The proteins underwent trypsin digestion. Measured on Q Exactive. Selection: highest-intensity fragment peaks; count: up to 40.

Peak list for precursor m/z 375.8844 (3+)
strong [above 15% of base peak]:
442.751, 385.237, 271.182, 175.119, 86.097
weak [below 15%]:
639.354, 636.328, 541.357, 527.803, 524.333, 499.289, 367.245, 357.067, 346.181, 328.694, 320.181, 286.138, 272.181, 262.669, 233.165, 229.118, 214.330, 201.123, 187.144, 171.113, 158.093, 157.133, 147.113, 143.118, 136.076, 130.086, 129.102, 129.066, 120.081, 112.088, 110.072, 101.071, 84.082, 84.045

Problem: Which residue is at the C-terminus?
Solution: R, that is, arginine.

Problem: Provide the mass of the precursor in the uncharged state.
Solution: The neutral mass is 1124.631 Da, from (m/z − 1.00728) × 3.

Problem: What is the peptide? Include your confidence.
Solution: AGLDIDPLRR, high

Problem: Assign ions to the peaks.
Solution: imm L/I = 86.097; a2 = 101.071; imm R-NH3 = 112.088; b2 = 129.066; internal GL-CO = 143.118; y1-NH3 = 158.093; internal GL = 171.113; y1 = 175.119; internal LD-CO = 201.123; internal LD = 229.118; y4-NH3++ = 262.669; y4++ = 271.182; internal GLD = 286.138; y5-NH3++ = 320.181; y5++ = 328.694; internal PLR = 367.245; y6++ = 385.237; y7++ = 442.751; y8++ = 499.289; y4-NH3 = 524.333; y9++ = 527.803; y4 = 541.357; y5-NH3 = 639.354

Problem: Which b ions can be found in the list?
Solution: b2.

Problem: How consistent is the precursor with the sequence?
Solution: Calc. m/z 375.8840, error +1.0 ppm.